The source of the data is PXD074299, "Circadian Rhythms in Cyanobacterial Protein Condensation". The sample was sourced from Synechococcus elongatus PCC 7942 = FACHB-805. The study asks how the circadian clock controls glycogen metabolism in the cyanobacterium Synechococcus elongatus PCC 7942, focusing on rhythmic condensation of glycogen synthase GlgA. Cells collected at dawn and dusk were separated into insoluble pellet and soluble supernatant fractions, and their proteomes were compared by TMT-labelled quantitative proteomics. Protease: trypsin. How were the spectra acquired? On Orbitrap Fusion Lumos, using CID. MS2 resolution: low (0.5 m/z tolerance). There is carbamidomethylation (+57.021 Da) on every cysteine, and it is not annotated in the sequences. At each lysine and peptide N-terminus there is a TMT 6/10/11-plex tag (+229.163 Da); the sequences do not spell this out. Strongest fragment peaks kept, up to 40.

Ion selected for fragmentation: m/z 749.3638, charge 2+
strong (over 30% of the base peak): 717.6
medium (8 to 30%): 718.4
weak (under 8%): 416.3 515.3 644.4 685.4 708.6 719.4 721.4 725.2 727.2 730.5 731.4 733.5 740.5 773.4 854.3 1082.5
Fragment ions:
416.3,b1 +W
515.3,b2 +V
644.4,b3 +E
773.4,b4 +E
740.5,p-H2O^2
Best match: WVEEQTSM[Oxidation]SR (prob. 90%)
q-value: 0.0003; Stretches of unproven order: Q5-R10